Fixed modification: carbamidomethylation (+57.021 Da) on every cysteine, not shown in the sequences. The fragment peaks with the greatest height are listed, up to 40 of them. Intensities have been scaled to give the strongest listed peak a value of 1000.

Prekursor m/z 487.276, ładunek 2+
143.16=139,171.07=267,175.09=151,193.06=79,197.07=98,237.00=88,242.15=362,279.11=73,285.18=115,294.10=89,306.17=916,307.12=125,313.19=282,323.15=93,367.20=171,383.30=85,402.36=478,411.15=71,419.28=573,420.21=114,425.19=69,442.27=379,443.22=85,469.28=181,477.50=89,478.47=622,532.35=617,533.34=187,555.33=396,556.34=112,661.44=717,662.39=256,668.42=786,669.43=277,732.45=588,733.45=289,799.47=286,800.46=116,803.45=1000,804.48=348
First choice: GLAAEILMR - very strong, 99%
Modifications: none | Elemental formula: C42H76N12O12S | Share of listed intensity explained: 91% | Bond coverage: 7 of 8 | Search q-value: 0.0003 | Protein match: Uncharacterized protein (CHLRE_10g432400v5, A0A2K3D9Y3) | Residues: 328-336 | Taxon: Chlamydomonas reinhardtii | Stretches of unproven order: G1-L2
Peaks accounted for:
143.16=139 = a2,171.07=267 = b2,175.09=151 = y1,193.06=79 = ?,197.07=98 = ?,237.00=88 = ?,242.15=362 = b3,279.11=73 = ?,285.18=115 = a4,294.10=89 = ?,306.17=916 = y2,307.12=125 = ?,313.19=282 = b4,323.15=93 = ?,367.20=171 = y6++,383.30=85 = ?,402.36=478 = y7++,411.15=71 = ?,419.28=573 = y3,420.21=114 = y3 isotope,425.19=69 = b5-NH3,442.27=379 = b5,443.22=85 = b5 isotope,469.28=181 = ?,477.50=89 = ?,478.47=622 = precursor-H2O++,532.35=617 = y4,533.34=187 = y4 isotope,555.33=396 = b6,556.34=112 = b6 isotope,661.44=717 = y5,662.39=256 = y5 isotope,668.42=786 = b7,669.43=277 = b7 isotope,732.45=588 = y6,733.45=289 = y6 isotope,799.47=286 = b8,800.46=116 = b8 isotope,803.45=1000 = y7,804.48=348 = y7 isotope

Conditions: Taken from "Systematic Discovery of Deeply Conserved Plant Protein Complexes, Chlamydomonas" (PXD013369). Organism of origin: Chlamydomonas reinhardtii. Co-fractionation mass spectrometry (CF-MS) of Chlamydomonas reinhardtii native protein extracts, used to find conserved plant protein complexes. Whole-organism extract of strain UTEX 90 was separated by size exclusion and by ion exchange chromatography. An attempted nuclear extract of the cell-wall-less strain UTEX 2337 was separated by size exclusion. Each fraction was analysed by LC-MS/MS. Digestion protease: trypsin. Expect fragment mass errors of up to 0.5 m/z.